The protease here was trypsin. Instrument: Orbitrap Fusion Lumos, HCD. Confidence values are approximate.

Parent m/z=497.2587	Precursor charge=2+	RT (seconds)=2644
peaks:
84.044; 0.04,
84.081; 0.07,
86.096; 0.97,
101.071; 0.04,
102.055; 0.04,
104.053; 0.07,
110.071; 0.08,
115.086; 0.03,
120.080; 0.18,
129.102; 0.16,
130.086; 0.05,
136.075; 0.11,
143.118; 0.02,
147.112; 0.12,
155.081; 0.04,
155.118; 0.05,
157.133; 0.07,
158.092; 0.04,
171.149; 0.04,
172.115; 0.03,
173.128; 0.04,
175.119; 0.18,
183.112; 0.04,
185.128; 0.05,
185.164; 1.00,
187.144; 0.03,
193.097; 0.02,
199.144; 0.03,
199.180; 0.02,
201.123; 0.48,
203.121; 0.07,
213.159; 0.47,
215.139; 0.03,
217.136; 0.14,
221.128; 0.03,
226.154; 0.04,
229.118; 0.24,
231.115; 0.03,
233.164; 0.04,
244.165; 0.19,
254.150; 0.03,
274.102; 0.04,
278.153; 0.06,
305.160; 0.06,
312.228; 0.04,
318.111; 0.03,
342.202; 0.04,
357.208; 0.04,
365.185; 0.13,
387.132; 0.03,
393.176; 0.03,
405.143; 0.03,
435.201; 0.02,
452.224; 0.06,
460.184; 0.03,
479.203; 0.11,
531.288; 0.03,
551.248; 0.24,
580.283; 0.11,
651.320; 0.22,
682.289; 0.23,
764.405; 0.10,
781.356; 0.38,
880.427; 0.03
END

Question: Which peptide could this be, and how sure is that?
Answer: IVVMGESMK
Reliability: 99%

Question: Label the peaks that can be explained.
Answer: 84.044 -> immonium E-H2O | 84.081 -> immonium K-NH3 | 86.096 -> immonium L/I | 102.055 -> immonium E | 104.053 -> immonium M | 129.102 -> y1-H2O | 130.086 -> y1-NH3 | 147.112 -> y1 | 171.149 -> internal-VV-CO | 185.164 -> a2 | 199.144 -> internal-VV | 203.121 -> internal-VM-CO | 213.159 -> b2 | 231.115 -> internal-VM | 274.102 -> internal-GES | 278.153 -> y2 | 312.228 -> b3 | 318.111 -> internal-MGE | 365.185 -> y3 | 405.143 -> internal-MGES | 551.248 -> y5 | 682.289 -> y6 | 781.356 -> y7 | 880.427 -> y8